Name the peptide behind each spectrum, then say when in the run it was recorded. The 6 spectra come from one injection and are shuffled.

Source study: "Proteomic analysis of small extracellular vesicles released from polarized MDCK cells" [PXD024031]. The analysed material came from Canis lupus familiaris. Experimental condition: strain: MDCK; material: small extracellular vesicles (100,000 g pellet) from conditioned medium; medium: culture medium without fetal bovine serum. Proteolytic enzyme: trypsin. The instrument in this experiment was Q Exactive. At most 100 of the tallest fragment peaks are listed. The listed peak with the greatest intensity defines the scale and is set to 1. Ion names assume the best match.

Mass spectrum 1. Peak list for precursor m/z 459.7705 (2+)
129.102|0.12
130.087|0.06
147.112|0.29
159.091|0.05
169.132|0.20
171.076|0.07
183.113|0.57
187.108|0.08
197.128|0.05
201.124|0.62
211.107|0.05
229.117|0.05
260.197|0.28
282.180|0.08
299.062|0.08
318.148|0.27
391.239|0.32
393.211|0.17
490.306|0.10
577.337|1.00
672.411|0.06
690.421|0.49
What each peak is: {"y_1": 147.112, "y_2": 260.197, "y_3": 391.239, "y_4": 490.306, "y_5": 577.337, "y_6": 690.421, "b_2": 229.117, "y_1-18": 129.102, "y_1-17": 130.087, "y_6-18": 672.411, "b_2-18": 211.107, "a_2": 201.124, "internal SV": 187.108, "internal SVM": 318.148}
ID: EVISVMLK, probability 0.99
Elution time: 48.0 minutes

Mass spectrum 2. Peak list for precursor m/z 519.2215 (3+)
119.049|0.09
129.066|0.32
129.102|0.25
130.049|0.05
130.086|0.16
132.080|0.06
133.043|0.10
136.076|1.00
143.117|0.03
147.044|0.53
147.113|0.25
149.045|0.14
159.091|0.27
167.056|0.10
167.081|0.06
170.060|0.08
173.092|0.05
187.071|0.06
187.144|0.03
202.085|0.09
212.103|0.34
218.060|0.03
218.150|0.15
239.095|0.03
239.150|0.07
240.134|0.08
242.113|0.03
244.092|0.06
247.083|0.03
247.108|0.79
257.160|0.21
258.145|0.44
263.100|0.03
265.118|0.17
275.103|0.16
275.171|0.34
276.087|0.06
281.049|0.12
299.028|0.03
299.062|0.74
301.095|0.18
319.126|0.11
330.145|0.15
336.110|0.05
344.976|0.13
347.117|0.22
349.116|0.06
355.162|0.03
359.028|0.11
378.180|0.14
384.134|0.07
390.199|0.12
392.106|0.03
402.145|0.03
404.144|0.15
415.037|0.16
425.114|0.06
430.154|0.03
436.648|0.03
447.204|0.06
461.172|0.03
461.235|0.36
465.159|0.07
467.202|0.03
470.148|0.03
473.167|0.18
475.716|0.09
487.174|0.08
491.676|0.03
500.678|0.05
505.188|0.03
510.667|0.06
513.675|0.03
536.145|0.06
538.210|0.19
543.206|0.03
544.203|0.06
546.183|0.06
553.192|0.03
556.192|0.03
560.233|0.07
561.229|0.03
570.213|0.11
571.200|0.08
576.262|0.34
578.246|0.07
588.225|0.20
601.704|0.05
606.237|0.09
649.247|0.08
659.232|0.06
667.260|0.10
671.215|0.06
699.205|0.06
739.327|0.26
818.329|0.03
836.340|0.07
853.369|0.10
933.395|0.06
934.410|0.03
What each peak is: {"y_1": 147.113, "y_2": 275.171, "y_3": 390.199, "y_4": 461.235, "y_5": 576.262, "y_6": 739.327, "y_7": 853.369, "y_8^2": 475.716, "b_2": 347.117, "b_3": 404.144, "b_4": 505.188, "b_5": 606.237, "y_1-18": 129.102, "y_1-17": 130.086, "y_2-18": 257.160, "y_2-17": 258.145, "y_7-17": 836.340, "y_8-17": 933.395, "y_8-17^2": 467.202, "b_4-18": 487.174, "b_5-18": 588.225, "a_2": 319.126, "internal DADQ": 430.154, "internal YDAD": 465.159, "internal PNYDA": 561.229, "imm. C(cam)": 133.043, "imm. Y": 136.076, "imm. W": 159.091}
ID: WC(cam)GTTPNYDADQK, probability 0.99
Elution time: 31.6 minutes

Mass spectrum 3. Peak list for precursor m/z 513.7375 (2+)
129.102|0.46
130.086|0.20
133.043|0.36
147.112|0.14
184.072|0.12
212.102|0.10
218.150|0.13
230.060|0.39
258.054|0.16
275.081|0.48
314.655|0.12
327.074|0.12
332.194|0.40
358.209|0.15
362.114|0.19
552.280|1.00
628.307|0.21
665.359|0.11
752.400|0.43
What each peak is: {"y_1": 147.112, "y_2": 218.150, "y_3": 332.194, "y_5": 552.280, "y_6": 665.359, "y_7": 752.400, "b_2": 275.081, "b_3": 362.114, "y_1-18": 129.102, "y_1-17": 130.086, "b_2-17": 258.054, "a_1": 133.043}
ID: C(cam)NSIGYNAK, probability 0.99
Elution time: 15.1 minutes

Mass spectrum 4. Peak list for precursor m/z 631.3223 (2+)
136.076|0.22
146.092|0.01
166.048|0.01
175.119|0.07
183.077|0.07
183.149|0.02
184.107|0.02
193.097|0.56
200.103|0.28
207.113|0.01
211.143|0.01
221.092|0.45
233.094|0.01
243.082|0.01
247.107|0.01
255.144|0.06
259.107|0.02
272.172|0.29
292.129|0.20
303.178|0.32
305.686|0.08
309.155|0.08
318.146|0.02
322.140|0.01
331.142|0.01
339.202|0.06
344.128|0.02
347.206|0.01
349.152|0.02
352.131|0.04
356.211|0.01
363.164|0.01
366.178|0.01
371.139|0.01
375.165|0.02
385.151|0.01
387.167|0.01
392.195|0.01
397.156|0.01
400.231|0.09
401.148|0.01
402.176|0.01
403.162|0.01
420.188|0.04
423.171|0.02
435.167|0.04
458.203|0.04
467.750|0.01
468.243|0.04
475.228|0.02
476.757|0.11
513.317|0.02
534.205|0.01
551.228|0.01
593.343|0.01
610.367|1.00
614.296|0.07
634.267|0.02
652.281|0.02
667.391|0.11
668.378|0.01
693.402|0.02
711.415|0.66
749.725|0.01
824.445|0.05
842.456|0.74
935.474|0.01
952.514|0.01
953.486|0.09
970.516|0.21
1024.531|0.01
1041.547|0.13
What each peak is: {"y_1": 175.119, "y_2": 272.172, "y_3": 400.231, "y_4": 513.317, "y_5": 610.367, "y_5^2": 305.686, "y_6": 711.415, "y_6^2": 356.211, "y_7": 842.456, "y_8": 970.516, "y_9": 1041.547, "b_2": 221.092, "b_3": 292.129, "b_4": 420.188, "b_5": 551.228, "b_6": 652.281, "y_2-17": 255.144, "y_5-17": 593.343, "y_6-18": 693.402, "y_6-18^2": 347.206, "y_7-18": 824.445, "y_8-17": 953.486, "y_8-18^2": 476.757, "y_9-17": 1024.531, "b_4-18": 402.176, "b_4-17": 403.162, "b_5-17": 534.205, "b_6-18": 634.267, "a_2": 193.097, "a_4": 392.195, "internal PI-28": 183.149, "internal AQ": 200.103, "internal PI": 211.143, "internal MT": 233.094, "internal AQM": 331.142, "internal PIQ": 339.202, "internal YAQ": 363.164, "internal QMTP": 458.203, "imm. Y": 136.076}
ID: GYAQMTPIQPR, probability 0.99
Elution time: 38.2 minutes

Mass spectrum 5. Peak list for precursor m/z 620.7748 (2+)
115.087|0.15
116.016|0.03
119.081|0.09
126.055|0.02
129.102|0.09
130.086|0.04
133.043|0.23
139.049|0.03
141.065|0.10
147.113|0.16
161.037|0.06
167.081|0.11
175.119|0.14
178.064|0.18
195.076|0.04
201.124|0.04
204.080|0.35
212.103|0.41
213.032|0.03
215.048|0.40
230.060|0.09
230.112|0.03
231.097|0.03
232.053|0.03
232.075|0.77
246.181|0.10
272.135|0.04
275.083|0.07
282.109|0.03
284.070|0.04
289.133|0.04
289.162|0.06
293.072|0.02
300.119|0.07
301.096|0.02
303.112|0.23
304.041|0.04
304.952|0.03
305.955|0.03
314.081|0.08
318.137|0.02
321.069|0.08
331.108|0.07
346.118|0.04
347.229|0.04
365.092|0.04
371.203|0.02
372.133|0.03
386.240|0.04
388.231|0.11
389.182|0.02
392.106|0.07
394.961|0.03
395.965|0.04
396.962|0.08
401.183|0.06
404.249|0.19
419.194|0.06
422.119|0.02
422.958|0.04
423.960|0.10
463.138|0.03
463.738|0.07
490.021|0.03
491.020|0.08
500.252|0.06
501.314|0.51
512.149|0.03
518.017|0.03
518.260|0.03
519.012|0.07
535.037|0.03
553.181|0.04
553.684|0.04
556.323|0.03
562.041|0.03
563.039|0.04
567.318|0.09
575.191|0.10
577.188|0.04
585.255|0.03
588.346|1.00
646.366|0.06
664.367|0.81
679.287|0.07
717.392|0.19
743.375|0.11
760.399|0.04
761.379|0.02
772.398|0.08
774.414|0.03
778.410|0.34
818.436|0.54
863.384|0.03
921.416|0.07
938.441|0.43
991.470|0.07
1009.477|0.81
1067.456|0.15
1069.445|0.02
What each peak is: {"y_1": 147.113, "y_2": 246.181, "y_3": 347.229, "y_4": 404.249, "y_5": 567.318, "y_6": 664.367, "y_7": 778.410, "y_8": 938.441, "y_9": 1009.477, "y_10^2": 585.255, "b_2": 232.075, "b_3": 303.112, "b_4": 463.138, "b_5": 577.188, "y_1-18": 129.102, "y_1-17": 130.086, "y_4-18": 386.240, "y_7-18": 760.399, "y_7-17": 761.379, "y_8-17": 921.416, "y_9-18": 991.470, "a_2": 204.080, "internal AC(cam)N": 346.118, "internal C(cam)NP": 372.133, "internal C(cam)AC(cam)": 392.106, "internal PYGT": 419.194, "internal PYGTV": 518.260, "imm. C(cam)": 133.043}
ID: AC(cam)AC(cam)NPYGTVK, probability 0.99
Elution time: 20.1 minutes

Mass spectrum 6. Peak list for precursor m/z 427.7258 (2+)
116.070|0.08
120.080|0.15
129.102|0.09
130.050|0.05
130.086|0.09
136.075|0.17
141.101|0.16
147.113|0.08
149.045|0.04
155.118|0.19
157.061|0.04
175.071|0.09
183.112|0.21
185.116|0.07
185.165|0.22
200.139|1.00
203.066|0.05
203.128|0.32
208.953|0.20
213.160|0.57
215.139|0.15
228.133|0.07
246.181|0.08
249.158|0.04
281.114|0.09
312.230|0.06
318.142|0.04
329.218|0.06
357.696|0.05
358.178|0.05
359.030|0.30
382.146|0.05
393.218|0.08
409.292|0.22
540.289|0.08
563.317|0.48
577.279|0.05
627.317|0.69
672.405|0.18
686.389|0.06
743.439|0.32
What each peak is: {"y_1": 147.113, "y_2": 246.181, "y_3": 393.218, "y_4": 540.289, "y_5": 627.317, "b_2": 228.133, "y_1-18": 129.102, "y_1-17": 130.086, "y_3-64": 329.218, "y_5-64": 563.317, "a_2": 200.139, "internal SFM(ox)": 382.146, "imm. F": 120.080}
ID: NISFM(ox)VK, probability 0.99
Elution time: 34.6 minutes